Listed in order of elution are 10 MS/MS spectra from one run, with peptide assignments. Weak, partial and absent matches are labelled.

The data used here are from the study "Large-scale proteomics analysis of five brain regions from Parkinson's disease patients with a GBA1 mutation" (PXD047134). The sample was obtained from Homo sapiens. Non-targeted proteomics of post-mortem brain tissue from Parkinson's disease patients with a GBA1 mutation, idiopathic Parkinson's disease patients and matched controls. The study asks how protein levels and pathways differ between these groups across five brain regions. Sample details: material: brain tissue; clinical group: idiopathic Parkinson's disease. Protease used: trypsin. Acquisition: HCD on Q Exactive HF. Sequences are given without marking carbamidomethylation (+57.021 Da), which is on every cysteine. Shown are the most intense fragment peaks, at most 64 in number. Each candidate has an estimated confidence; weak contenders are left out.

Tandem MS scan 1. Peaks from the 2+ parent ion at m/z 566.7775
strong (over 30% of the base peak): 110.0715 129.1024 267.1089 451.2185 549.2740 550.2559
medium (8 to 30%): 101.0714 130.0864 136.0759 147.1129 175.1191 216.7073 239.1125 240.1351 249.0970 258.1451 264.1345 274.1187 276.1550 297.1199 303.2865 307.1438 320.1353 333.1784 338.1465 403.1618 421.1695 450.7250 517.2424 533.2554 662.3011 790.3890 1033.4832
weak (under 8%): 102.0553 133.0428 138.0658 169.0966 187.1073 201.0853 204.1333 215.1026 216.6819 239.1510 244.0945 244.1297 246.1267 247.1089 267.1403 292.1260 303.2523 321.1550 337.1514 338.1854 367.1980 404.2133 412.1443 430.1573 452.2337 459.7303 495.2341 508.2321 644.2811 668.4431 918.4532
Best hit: VDQKEEAGEK [0.99]
Elemental formula: C46H77N13O20
Monoisotopic mass: 1131.5408 Da
Explained intensity: 37%
Cleavages seen: 9 of 9
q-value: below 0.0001
Peak annotations: 129.1024 [y1-H2O], 451.2185 [y8-NH3 2+], 450.7250 [y8-H2O 2+], 147.1129 [y1], 517.2424 [y9 2+], 662.3011 [y6], 790.3890 [y7], 276.1550 [y2], 130.0864 [y1-NH3], 258.1451 [y2-H2O], 101.0714 [imm. Q], 1033.4832 [y9], 533.2554 [y5], 333.1784 [y3], 918.4532 [y8], 215.1026 [b2], 459.7303 [y8 2+], 102.0553 [imm. E], 404.2133 [y4], 187.1073 [a2], 644.2811 [y6-H2O], 508.2321 [y9-H2O 2+]

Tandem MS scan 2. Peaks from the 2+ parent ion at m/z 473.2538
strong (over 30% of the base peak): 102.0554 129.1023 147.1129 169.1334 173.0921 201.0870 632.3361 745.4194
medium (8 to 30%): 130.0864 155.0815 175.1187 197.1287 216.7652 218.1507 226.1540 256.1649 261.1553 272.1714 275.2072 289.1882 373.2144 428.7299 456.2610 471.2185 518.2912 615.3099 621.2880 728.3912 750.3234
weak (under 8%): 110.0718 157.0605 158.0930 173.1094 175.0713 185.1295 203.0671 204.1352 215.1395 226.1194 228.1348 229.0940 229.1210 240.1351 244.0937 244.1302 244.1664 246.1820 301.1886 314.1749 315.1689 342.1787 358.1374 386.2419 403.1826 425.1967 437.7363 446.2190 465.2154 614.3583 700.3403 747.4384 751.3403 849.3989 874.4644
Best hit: AELNNEKK [0.99]
Elemental formula: C39H68N12O15
Monoisotopic mass: 944.4927 Da
Explained intensity: 64%
Cleavages seen: 6 of 7
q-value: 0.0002
Peak annotations: 173.0921 [a2], 201.0870 [b2], 745.4194 [y6], 129.1023 [y1-H2O], 147.1129 [y1], 632.3361 [y5], 102.0554 [imm. E], 130.0864 [y1-NH3], 373.2144 [y6 2+], 275.2072 [y2], 428.7299 [y7-H2O 2+], 518.2912 [y4], 728.3912 [y6-NH3], 615.3099 [y5-NH3], 471.2185 [ELNN internal], 228.1348 [LN internal], 437.7363 [y7 2+], 358.1374 [NNE internal], 244.0937 [NE internal], 874.4644 [y7], 229.0940 [NN internal], 314.1749 [b3], 386.2419 [y3-H2O], 342.1787 [LNN internal]

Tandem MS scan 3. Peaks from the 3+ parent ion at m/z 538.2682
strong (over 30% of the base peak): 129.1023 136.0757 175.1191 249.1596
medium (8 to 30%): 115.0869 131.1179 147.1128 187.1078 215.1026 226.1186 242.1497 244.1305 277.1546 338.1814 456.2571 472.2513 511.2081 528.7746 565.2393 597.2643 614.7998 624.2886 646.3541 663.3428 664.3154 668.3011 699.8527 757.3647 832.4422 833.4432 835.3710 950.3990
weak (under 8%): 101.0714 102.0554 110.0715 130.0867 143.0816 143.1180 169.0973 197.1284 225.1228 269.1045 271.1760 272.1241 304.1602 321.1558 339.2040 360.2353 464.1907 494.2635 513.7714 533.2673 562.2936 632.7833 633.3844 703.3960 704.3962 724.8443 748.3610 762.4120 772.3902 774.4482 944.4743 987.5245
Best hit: VDGLSDDHKIETQR [0.99]
Elemental formula: C66H109N21O26
Monoisotopic mass: 1611.7853 Da
Explained intensity: 24%
Cleavages seen: 10 of 13
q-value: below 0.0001
Peak annotations: 175.1191 [y1], 699.8527 [y12 2+], 757.3647 [y13 2+], 614.7998 [y10 2+], 646.3541 [y5], 187.1078 [a2], 456.2571 [y7 2+], 215.1026 [b2], 244.1305 [a3], 110.0715 [imm. H], 748.3610 [y13-H2O 2+], 533.2673 [y4], 272.1241 [b3], 102.0554 [imm. E], 774.4482 [y6], 101.0714 [imm. Q], 513.7714 [y8 2+]
Looks chimeric with: YLAADKDGNVTCER (3+, m/z 537.92): 277.1546 [b2], 304.1602 [y2], 464.1907 [y3], 565.2393 [y4], 835.3710 [y7], 950.3990 [y8]

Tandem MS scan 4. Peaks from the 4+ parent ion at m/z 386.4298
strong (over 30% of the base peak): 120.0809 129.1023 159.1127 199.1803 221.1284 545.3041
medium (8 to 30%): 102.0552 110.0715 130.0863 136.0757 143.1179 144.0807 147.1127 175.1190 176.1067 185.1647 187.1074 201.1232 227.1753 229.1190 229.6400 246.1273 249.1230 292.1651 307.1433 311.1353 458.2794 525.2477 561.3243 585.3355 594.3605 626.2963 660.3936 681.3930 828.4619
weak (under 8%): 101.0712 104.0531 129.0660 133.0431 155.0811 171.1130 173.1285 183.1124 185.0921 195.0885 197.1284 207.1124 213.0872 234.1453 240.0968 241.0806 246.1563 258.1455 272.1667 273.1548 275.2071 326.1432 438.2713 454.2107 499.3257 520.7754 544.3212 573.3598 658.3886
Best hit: QEAPEFGHFHESK [0.60]
Peak annotations: 120.0809 [imm. F], 129.1023 [y1-H2O], 147.1127 [y1], 110.0715 [imm. H], 102.0552 [imm. E], 130.0863 [y1-NH3], 311.1353 [b3-H2O], 234.1453 [y2], 101.0712 [a1], 240.0968 [b2-H2O], 241.0806 [b2-NH3]
Looks chimeric with: VETFSGVYKK (3+, m/z 386.55): 229.1190 [b2], 275.2071 [y2], 438.2713 [y3], 594.3605 [y5], 681.3930 [y6], 828.4619 [y7]

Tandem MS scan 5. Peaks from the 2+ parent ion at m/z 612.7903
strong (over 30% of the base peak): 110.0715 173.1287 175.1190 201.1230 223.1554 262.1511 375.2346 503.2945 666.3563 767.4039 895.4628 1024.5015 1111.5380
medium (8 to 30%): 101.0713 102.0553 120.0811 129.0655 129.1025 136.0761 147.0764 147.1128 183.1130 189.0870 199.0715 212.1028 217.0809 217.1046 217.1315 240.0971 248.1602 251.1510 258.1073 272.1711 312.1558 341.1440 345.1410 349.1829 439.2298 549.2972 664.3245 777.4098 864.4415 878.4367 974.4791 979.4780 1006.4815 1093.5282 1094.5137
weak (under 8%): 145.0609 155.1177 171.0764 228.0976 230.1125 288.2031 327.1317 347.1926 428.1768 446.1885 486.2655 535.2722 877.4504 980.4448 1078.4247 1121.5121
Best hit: GSTDSLDSLSSR [0.90]
Elemental formula: C47H81N15O23
Monoisotopic mass: 1223.5630 Da
Explained intensity: 13%
Cleavages seen: 9 of 11
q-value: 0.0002
Peak annotations: 262.1511 [y2], 175.1190 [y1], 664.3245 [y6], 549.2972 [y5], 864.4415 [y8], 979.4780 [y9], 777.4098 [y7], 349.1829 [y3], 228.0976 [b3-H2O], 145.0609 [b2]
Looks chimeric with: ISEQTYQLSR (2+, m/z 612.81): 201.1230 [b2], 375.2346 [y3], 503.2945 [y4], 666.3563 [y5], 767.4039 [y6], 895.4628 [y7], 1024.5015 [y8], 1111.5380 [y9]

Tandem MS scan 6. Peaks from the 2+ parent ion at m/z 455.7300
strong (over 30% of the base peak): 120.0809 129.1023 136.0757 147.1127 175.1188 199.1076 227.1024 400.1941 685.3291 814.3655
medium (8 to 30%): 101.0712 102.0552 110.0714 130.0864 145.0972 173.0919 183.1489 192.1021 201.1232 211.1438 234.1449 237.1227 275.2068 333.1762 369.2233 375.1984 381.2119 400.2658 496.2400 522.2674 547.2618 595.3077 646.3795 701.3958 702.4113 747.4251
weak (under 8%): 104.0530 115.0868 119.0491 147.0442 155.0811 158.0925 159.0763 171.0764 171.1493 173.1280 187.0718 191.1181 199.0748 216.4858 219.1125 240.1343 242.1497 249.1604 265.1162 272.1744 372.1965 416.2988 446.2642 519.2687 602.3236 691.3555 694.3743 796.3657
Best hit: ESVVDFSK [0.99]
Elemental formula: C40H63N9O15
Monoisotopic mass: 909.4444 Da
Explained intensity: 26%
Cleavages seen: 6 of 7
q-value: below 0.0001
Peak annotations: 120.0809 [imm. F], 129.1023 [y1-H2O], 147.1127 [y1], 496.2400 [y4], 595.3077 [y5], 130.0864 [y1-NH3], 102.0552 [a1], 234.1449 [y2], 381.2119 [y3], 694.3743 [y6]

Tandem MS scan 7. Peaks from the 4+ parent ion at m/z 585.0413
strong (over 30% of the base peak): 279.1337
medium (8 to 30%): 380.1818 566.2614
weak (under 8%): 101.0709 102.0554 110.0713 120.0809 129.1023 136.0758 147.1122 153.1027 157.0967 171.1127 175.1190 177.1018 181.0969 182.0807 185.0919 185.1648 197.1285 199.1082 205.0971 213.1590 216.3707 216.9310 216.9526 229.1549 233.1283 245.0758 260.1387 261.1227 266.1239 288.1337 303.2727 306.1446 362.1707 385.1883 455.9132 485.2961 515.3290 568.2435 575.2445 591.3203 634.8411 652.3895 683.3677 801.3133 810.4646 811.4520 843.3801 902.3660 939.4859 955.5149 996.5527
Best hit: LKDDQDGAEPSANSVSAHNLLR [0.90]
Elemental formula: C96H157N31O37
Monoisotopic mass: 2336.1357 Da
Explained intensity: 12%
Cleavages seen: 9 of 21
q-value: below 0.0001
Peak annotations: 810.4646 [y7], 110.0713 [imm. H], 683.3677 [y13 2+], 102.0554 [imm. E], 455.9132 [y13 3+], 843.3801 [b8], 996.5527 [y9], 175.1190 [y1], 101.0709 [imm. Q], 634.8411 [y12 2+], 591.3203 [y11 2+], 515.3290 [y4], 652.3895 [y5]

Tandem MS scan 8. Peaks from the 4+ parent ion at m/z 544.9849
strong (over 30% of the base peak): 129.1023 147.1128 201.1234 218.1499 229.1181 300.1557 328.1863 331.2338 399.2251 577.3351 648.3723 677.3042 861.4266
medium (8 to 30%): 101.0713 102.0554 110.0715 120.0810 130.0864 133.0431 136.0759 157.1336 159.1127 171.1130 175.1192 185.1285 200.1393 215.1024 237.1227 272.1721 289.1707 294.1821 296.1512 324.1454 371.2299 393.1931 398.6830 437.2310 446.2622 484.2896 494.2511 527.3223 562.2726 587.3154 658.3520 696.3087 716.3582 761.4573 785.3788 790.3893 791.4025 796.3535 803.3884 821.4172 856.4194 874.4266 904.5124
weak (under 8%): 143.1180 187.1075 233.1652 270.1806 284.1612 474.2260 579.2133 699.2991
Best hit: HWIGSDCNTYFPHNDDAK [0.90]
Elemental formula: C95H129N27O31S
Monoisotopic mass: 2175.9069 Da
Explained intensity: 36%
Cleavages seen: 8 of 17
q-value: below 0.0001
Peak annotations: 218.1499 [y2], 201.1234 [y2-NH3], 147.1128 [y1], 129.1023 [y1-H2O], 120.0810 [imm. F], 136.0759 [imm. Y], 110.0715 [imm. H], 200.1393 [y2-H2O], 796.3535 [y7], 324.1454 [b2], 130.0864 [y1-NH3], 133.0431 [imm. C(cam)], 398.6830 [y7 2+], 296.1512 [a2], 494.2511 [b4], 696.3087 [b6], 437.2310 [b3], 579.2133 [PHNDD internal], 699.2991 [y6]
Looks chimeric with: KTTAAGGESALAPSVFK (3+, m/z 545.63): 294.1821 [y2], 577.3351 [y5], 587.3154 [b7], 648.3723 [y6], 716.3582 [b8], 761.4573 [y7], 803.3884 [b9], 874.4266 [b10]

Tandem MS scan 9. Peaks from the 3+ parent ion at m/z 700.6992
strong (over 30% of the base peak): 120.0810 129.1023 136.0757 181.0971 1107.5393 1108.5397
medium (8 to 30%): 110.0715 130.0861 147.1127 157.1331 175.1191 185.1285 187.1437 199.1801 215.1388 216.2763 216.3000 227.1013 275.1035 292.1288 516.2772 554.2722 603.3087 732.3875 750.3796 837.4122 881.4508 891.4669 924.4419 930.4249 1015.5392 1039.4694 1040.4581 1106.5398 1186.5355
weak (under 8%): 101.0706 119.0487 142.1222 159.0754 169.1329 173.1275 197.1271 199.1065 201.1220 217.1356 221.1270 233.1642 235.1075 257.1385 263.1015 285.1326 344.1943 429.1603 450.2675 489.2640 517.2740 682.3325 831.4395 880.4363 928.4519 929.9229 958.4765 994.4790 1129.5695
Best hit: IAASEEELKNPSVSLVEER [0.90]
Elemental formula: C89H150N24O34
Monoisotopic mass: 2099.0746 Da
Explained intensity: 10%
Cleavages seen: 5 of 18
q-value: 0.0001
Peak annotations: 185.1285 [b2], 157.1331 [a2], 1015.5392 [y9], 175.1191 [y1], 732.3875 [y6], 958.4765 [y17 2+], 1129.5695 [y10]
Looks chimeric with: LTFDSSFSPNTGK (2+, m/z 700.84): 147.1127 [y1], 215.1388 [b2], 516.2772 [y5], 603.3087 [y6], 750.3796 [y7], 837.4122 [y8], 924.4419 [y9], 1039.4694 [y10], 1186.5355 [y11]

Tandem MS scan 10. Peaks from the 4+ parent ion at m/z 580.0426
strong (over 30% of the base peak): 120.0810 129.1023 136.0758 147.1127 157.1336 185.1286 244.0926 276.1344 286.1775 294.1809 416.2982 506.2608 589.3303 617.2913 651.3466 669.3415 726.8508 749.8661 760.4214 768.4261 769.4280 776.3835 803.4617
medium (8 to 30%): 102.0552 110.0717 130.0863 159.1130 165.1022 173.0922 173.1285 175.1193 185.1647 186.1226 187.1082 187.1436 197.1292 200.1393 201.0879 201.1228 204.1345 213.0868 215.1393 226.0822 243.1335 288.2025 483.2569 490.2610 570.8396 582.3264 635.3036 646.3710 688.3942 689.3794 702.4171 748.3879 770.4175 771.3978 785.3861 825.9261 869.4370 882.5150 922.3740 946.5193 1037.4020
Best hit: IAEDDGKPRPAFSNALEPDFK [0.90]
Elemental formula: C103H157N27O34
Monoisotopic mass: 2316.1386 Da
Explained intensity: 37%
Cleavages seen: 7 of 20
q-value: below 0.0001
Peak annotations: 294.1809 [y2], 506.2608 [y4], 120.0810 [imm. F], 129.1023 [y1-H2O], 776.3835 [b15-H2O 2+], 185.1286 [b2], 157.1336 [a2], 147.1127 [y1], 749.8661 [b14 2+], 617.2913 [y5-H2O], 286.1775 [a3], 102.0552 [imm. E], 635.3036 [y5], 785.3861 [b15 2+], 748.3879 [y6], 130.0863 [y1-NH3]